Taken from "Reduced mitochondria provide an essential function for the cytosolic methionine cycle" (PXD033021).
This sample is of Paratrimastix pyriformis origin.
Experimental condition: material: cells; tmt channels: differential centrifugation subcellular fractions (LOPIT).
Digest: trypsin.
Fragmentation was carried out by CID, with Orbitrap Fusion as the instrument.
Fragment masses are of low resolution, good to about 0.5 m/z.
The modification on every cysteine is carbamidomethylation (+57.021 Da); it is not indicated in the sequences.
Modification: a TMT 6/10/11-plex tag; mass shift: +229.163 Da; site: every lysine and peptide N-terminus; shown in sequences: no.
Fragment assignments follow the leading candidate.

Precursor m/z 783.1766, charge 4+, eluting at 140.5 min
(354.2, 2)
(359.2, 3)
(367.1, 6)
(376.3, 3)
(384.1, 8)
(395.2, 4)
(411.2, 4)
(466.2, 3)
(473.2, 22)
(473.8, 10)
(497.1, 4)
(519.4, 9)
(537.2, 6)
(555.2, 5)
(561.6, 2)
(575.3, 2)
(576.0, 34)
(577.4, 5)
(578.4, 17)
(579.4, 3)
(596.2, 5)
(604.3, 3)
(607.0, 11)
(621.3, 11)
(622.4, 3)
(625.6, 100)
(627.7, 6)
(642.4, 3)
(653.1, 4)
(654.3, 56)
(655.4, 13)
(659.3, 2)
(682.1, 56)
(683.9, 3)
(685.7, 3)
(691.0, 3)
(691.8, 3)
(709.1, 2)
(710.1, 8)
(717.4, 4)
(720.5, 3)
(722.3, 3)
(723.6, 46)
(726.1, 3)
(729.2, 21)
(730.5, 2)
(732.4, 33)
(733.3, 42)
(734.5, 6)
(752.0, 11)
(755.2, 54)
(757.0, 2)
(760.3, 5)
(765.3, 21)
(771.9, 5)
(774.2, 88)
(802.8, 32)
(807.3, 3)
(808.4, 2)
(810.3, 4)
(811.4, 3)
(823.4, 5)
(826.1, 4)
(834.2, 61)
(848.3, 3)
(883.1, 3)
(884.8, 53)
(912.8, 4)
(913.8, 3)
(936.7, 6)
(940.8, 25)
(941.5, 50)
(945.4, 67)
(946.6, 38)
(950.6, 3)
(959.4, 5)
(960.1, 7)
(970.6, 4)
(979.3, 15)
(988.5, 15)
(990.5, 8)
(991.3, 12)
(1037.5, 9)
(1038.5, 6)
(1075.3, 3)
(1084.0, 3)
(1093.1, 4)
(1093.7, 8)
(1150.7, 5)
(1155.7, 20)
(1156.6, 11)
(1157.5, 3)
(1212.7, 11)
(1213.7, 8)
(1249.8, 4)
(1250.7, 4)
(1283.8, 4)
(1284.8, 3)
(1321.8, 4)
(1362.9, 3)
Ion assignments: 395.2: y3; 466.2: y4; 733.3: y7; 848.3: y8; 945.4: y9; 473.2: y9^2+; 1155.7: y11; 578.4: y11^2+; 1212.7: y12; 607.0: y12^2+; 755.2: y15^2+; 834.2: y17^2+; 884.8: y18^2+; 940.8: y19^2+; 990.5: y20^2+; 359.2: b1; 555.2: b3; 654.3: b4; 1037.5: b9; 1150.7: b10; 576.0: b10^2+; 1249.8: b11; 1362.9: b12; 682.1: b12^2+; 988.5: b19^2+; 979.3: b19-H2O^2+; 519.4: b9^2+ or y5-H2O; 655.4: b4 isotope; 734.5: y7 isotope; 946.6: y9 isotope; 1038.5: b9 isotope; 1156.6: y11 isotope; 1213.7: y12 isotope
Best match: EPVVPGGGDLVLTTGPQAGPLPDPVAAGYR (high)
Modified residues: only the fixed ones | Molecular formula: C138[13C]4H226N35[15N]O43 | Matched intensity: 52% | Cleavages seen: 16 of 29 | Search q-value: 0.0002 | Protein: Pyridoxamine 5'-phosphate oxidase-related FMN-binding (PAPYR_3113, A0ABQ8UMU6) | Taxon: Paratrimastix pyriformis | Neutral mass: 3128.677 Da | Order not fixed by the main ion series: P2-V3, P5-D9, T14-G15, P16-A18, P20-L21, P24-A26, G28-R30